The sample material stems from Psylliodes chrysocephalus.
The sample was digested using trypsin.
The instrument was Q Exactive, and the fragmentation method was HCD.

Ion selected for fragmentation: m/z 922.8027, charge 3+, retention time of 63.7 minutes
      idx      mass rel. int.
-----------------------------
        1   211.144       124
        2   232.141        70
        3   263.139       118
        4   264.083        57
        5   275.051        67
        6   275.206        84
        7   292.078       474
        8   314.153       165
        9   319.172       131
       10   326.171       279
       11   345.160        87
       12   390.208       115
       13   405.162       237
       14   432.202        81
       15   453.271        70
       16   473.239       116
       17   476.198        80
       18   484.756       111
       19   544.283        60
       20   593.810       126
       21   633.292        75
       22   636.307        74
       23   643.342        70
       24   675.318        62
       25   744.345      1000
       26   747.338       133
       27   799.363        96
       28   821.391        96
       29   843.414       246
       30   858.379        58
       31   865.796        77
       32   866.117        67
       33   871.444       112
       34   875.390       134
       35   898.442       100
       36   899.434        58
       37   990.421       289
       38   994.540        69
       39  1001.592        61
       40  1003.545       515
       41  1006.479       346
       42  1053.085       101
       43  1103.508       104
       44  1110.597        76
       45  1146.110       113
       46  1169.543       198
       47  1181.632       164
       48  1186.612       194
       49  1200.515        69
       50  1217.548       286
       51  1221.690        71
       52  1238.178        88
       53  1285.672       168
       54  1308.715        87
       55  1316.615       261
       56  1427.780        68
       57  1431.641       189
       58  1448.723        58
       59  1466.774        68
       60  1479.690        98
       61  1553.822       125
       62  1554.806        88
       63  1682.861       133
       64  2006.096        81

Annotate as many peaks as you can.
275.206,y2 +KK
1001.592,y9
1221.690,y11 +GY
1308.715,y12 +S
1466.774,y14 +GT
1553.822,y15 +S
1682.861,y16 +E
2006.096,y19 +PLI
1003.545,y19^2
1053.085,y20^2 +V
1110.597,y21^2 +D
1146.110,y22^2 +A
1181.632,y23^2 +A
1238.178,y24^2 +L
292.078,b2 +MC(+57.02)
405.162,b3 +L
476.198,b4 +A
858.379,b8
994.540,y19-H2O^2
264.083,a2
345.160,internal C(+57.02)LA
453.271,internal PLIE

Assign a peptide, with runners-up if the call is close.
MC(+57.02)LAADVPLIESGTSGYSGQVELIKK 99%
Probably co-isolated: KSAVAAIDDPFAVYVNLDQNNEASGR, 3+, precursor 922.12. Ions: y2 232.141, y3 319.172, y4 390.208, y6 633.292, y7 747.338, y9 990.421, y10 1103.508, b12 1186.612, y11 1217.548, b13 1285.672, y12 1316.615, y13 1479.690